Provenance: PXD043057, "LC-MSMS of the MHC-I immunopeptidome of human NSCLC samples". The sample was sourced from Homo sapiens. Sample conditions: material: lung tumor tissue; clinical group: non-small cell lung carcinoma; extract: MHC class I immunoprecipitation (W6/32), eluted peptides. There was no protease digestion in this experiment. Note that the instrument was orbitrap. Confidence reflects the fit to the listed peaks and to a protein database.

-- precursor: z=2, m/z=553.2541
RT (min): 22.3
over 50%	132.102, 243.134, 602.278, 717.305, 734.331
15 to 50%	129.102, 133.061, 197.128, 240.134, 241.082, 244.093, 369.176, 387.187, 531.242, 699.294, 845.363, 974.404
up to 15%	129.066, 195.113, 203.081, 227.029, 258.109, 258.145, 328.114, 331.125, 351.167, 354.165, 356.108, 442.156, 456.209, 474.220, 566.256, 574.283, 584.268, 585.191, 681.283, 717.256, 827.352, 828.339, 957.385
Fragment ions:
132.102 y1
258.145 b2
387.187 b3
474.220 b4
531.242 b5
602.278 b6
717.305 b7
845.363 b8
974.404 b9
243.134 y2-H2O
240.134 b2-H2O
369.176 b3-H2O
456.209 b4-H2O
584.268 b6-H2O
699.294 b7-H2O
827.352 b8-H2O
828.339 b8-NH3
957.385 b9-NH3
574.283 a6
129.066 int GA
244.093 int DQ
258.109 int QE
331.125 int SGAD
Top candidate: KEESGADQEL
Certainty: secure, 99%
Modifications: none; Calculated monoisotopic mass: 1104.4935 Da; Precursor mass error: +0.1 ppm; Share of listed intensity explained: 69%; Protein match: NFX1-type zinc finger-containing protein 1 (ZNFX1, Q9P2E3); Location: 851-860; Organism: Homo sapiens; Measured neutral mass: 1104.494 Da; Stretches of unproven order: K1-E2